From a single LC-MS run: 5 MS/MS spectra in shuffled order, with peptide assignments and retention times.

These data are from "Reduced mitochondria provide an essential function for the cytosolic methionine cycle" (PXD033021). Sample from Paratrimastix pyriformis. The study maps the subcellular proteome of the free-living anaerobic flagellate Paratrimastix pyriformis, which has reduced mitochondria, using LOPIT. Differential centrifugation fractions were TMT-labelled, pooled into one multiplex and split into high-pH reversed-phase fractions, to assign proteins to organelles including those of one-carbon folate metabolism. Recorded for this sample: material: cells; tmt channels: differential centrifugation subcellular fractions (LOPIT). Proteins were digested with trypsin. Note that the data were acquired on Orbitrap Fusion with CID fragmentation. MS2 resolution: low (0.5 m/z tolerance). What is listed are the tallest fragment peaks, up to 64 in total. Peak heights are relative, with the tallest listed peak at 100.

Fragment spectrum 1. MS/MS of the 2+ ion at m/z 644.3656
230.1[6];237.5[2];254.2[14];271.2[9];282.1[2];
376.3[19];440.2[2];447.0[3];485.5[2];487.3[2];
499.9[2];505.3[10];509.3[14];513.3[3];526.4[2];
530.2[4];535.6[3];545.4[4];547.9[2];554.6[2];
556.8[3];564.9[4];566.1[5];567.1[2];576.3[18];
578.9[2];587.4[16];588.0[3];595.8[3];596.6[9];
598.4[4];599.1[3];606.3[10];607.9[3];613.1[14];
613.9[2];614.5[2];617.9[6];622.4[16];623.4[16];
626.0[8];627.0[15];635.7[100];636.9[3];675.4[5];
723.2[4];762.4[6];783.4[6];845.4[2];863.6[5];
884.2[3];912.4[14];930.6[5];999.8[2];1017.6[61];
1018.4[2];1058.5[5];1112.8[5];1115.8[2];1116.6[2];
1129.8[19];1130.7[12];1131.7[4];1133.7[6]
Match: NRPGTSVAEK(+229.16)
Confidence: 99%
Explained peaks:
b2-NH3+: 254.2
b2+: 271.2
y1+: 376.3
y2-H2O+: 487.3
y2+: 505.3
y8++ or b5-NH3+: 509.3
b5+: 526.4
y3+: 576.3
y9++: 587.4
parent-H2O++: 635.7
y4+: 675.4
y5+: 762.4
b8+: 783.4
y6-H2O+: 845.4
y6+: 863.6
b9+: 912.4
y8+: 1017.6
Recorded at 31.0 min

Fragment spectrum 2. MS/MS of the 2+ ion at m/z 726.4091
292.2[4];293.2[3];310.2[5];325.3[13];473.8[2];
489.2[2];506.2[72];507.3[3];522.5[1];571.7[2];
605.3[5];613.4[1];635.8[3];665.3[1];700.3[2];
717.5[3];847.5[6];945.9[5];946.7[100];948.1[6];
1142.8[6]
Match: (+229.16)-IAAQSFVPVQY
Confidence: 99%
Explained peaks:
y2-H2O+: 292.2
y2+: 310.2
y4+: 506.2
y4+ iso1: 507.3
y5+: 605.3
b4+: 613.4
parent-H2O++: 717.5
b6+: 847.5
b7+: 946.7
b9+: 1142.8
Recorded at 135.4 min

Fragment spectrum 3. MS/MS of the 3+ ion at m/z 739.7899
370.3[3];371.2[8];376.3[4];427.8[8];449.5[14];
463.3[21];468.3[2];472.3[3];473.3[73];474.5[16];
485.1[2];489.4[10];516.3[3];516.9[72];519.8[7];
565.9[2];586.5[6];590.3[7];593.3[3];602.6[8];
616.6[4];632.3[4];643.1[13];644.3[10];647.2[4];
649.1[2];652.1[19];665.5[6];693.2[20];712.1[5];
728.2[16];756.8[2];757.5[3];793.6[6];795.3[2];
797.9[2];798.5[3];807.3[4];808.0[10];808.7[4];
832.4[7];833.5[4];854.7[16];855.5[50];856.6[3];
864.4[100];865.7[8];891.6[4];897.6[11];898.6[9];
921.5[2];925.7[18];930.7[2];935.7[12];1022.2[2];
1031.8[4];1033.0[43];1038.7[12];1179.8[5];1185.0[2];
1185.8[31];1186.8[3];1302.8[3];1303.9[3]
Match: (+229.16)-QAGSAPLAIFPPVHLLK(+229.16)
Confidence: 99%
Explained peaks:
y1+: 376.3
b8++: 463.3
y2+: 489.4
y7++: 516.9
y3+: 602.6
y9++: 647.2
b7+: 854.7
b8+: 925.7
y16++: 930.7
y6+: 935.7
y7+: 1033.0
b9+: 1038.7
y8+: 1179.8
b10+: 1185.8
b10+ iso1: 1186.8
Recorded at 132.3 min

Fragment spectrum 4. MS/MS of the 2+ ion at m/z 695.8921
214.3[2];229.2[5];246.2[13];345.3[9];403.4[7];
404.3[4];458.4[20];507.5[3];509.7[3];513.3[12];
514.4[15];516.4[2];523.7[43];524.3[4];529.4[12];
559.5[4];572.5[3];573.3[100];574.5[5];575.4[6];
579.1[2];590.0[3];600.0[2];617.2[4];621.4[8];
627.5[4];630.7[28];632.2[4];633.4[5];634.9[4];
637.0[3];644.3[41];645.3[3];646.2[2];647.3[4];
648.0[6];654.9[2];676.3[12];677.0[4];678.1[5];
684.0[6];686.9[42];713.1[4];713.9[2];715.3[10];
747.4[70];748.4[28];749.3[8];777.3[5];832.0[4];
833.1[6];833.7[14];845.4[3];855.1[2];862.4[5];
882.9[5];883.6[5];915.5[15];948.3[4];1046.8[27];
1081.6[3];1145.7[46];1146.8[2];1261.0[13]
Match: (+229.16)-WIFAPAMVNL
Confidence: 99%
Explained peaks:
y2-NH3+: 229.2
y2+: 246.2
y3+: 345.3
b2+: 529.4
y6-NH3+: 627.5
y6+: 644.3
y6+ iso1: 645.3
b3+: 676.3
parent-H2O++: 686.9
y7+: 715.3
b4+: 747.4
b4+ iso1: 748.4
y8-NH3+: 845.4
y8+: 862.4
b6+: 915.5
b7+: 1046.8
b8+: 1145.7
b8+ iso1: 1146.8
Recorded at 185.2 min

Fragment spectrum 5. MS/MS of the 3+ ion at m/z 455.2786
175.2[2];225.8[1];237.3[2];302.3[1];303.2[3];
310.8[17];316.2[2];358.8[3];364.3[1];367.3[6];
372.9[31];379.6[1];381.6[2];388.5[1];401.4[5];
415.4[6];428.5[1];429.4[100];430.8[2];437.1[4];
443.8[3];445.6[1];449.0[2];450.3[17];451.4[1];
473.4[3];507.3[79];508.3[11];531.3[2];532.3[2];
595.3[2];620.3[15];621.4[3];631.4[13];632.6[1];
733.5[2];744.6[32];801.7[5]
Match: LHLPAVLLGFQR
Confidence: 99%
Explained peaks:
y2+: 303.2
y5++: 310.8
b3+: 364.3
y6++: 367.3
b7++: 372.9
b8++: 429.4
y3+: 450.3
y3+ iso1: 451.4
y4+: 507.3
y4+ iso1: 508.3
b10++: 531.3
b11++: 595.3
y5+: 620.3
y5+ iso1: 621.4
b6+: 631.4
b6+ iso1: 632.6
y6+: 733.5
b7+: 744.6
Recorded at 112.9 min